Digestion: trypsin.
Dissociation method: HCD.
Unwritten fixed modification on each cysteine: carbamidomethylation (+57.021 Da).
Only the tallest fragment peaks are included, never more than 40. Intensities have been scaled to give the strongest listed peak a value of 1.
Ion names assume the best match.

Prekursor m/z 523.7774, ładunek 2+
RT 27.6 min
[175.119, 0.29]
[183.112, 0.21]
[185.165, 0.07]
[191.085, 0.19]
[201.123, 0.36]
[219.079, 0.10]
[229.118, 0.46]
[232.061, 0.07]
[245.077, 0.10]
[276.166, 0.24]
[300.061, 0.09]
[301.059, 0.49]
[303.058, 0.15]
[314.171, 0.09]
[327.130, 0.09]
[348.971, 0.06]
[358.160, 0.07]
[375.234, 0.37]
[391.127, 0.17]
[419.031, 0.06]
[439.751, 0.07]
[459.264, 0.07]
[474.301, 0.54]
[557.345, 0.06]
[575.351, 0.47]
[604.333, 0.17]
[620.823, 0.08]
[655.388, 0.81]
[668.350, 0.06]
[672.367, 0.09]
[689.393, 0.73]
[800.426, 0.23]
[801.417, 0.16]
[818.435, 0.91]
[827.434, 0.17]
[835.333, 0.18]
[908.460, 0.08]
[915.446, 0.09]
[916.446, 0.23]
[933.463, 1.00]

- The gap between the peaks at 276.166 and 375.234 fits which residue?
  Delta = 99.068; match: valine (V) (residue mass 99.068).

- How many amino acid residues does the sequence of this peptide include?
  Peptide length = 9 residues.

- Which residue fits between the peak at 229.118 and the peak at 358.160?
  Delta = 129.042; match: glutamine (Q) with deamidation (residue mass 129.043).

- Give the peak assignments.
  175.12 y1 | 201.12 a2 | 229.12 b2 | 245.08 internal DQ(+0.98) | 276.17 y2 | 358.16 b3 | 375.23 y3 | 474.30 y4 | 557.35 y5-H2O | 575.35 y5 | 672.37 y6-NH3 | 689.39 y6 | 800.43 y7-H2O | 818.44 y7 | 915.45 y8-H2O | 933.46 y8

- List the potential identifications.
  #1 IDQ(+0.98)NTVVTR - 0.99

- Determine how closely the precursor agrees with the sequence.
  m/z calculated: 523.7775. Resulting error: -0.1 ppm.

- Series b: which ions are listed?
  b2 and b3.